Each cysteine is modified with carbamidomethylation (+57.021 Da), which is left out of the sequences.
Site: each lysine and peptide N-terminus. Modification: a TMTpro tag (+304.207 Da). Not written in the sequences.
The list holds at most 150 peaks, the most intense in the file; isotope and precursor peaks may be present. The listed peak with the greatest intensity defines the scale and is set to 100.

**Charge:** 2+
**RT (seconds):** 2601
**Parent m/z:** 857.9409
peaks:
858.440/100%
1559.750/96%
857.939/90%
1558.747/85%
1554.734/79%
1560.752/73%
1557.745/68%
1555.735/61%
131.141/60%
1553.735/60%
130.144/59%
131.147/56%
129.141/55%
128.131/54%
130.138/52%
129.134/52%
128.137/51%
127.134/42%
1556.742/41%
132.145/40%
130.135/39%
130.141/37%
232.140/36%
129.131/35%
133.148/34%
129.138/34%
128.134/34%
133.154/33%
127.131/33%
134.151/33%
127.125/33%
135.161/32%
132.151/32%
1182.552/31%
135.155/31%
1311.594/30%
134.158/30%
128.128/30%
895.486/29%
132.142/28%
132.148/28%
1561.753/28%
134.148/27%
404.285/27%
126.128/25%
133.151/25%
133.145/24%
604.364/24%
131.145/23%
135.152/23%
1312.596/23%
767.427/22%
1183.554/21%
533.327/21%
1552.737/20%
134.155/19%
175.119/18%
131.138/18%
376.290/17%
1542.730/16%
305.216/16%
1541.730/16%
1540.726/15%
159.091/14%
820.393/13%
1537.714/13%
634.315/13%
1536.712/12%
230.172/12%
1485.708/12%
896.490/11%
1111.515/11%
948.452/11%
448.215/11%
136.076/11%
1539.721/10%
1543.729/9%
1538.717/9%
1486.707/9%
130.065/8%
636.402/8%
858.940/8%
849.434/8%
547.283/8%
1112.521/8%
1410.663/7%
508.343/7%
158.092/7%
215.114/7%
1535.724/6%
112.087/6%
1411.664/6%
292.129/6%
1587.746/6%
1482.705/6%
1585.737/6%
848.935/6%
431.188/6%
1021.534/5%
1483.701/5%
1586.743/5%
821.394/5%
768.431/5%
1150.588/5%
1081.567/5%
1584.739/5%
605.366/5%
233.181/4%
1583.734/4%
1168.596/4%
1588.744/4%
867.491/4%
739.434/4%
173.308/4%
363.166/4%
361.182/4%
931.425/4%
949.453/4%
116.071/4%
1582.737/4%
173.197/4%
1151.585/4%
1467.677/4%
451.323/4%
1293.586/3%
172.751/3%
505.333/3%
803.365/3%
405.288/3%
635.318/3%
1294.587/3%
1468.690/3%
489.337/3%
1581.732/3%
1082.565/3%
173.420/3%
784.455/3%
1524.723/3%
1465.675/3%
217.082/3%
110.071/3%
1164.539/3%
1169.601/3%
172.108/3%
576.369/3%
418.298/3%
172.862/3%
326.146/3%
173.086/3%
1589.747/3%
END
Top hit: VEAYQWSVSEGR, firm, 99%
PTMs: only the fixed ones
Error: +1.5 ppm
Explained intensity: 69%
Bond coverage: 11 of 11
Source protein: Phospholipase A-2-activating protein (PLAA, Q9Y263)
Observed mass: 1713.867 Da
Residues whose order the peaks leave open: none
Identified fragments: 175.12 (y1), 232.14 (y2), 361.18 (y3), 448.22 (y4), 547.28 (y5), 634.32 (y6), 820.39 (y7), 948.45 (y8), 1111.52 (y9), 1182.55 (y10), 1311.59 (y11), 404.29 (b1), 533.33 (b2), 604.36 (b3), 767.43 (b4), 895.49 (b5), 1081.57 (b6), 1168.60 (b7), 158.09 (y1-NH3), 215.11 (y2-NH3), 431.19 (y4-NH3), 803.37 (y7-NH3), 931.43 (y8-NH3), 1164.54 (y10-H2O), 1293.59 (y11-H2O), 1150.59 (b7-H2O), 376.29 (a1), 505.33 (a2), 576.37 (a3), 739.43 (a4), 867.49 (a5), 848.94 (prec-H2O 2+), 849.43 (prec-NH3 2+), 857.94 (prec 2+), 363.17 (int AYQ), 112.09 (imm(R-NH3)), 136.08 (imm(Y)), 159.09 (imm(W)), 305.22 (whole tag), 126.13 (tag reporter), 127.13 (tag reporter), 127.13 (tag reporter), 127.13 (tag reporter), 128.13 (tag reporter), 128.13 (tag reporter), 128.13 (tag reporter), 128.14 (tag reporter), 129.13 (tag reporter), 129.13 (tag reporter), 129.14 (tag reporter), 129.14 (tag reporter), 130.14 (tag reporter), 130.14 (tag reporter), 130.14 (tag reporter), 130.14 (tag reporter), 131.14 (tag reporter), 131.14 (tag reporter), 131.15 (tag reporter), 131.15 (tag reporter), 132.14 (tag reporter), 132.15 (tag reporter), 132.15 (tag reporter), 132.15 (tag reporter), 133.15 (tag reporter), 133.15 (tag reporter), 133.15 (tag reporter), 133.15 (tag reporter), 134.15 (tag reporter), 134.15 (tag reporter), 134.16 (tag reporter), 134.16 (tag reporter), 135.15 (tag reporter), 135.16 (tag reporter), 135.16 (tag reporter), 405.29 (b1 M+1), 605.37 (b3 M+1), 635.32 (y6 M+1), 768.43 (b4 M+1), 821.39 (y7 M+1), 858.44 (prec 2+ M+1), 858.94 (prec 2+ M+2), 896.49 (b5 M+1), 949.45 (y8 M+1), 1082.57 (b6 M+1), 1112.52 (y9 M+1), 1151.59 (b7-H2O M+1), 1169.60 (b7 M+1), 1183.55 (y10 M+1), 1294.59 (y11-H2O M+1), 1312.60 (y11 M+1)

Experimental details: The sample analysed here came from Homo sapiens. Sample details: material: cells. Proteins were digested with trypsin. Tandem mass spectra were obtained by HCD.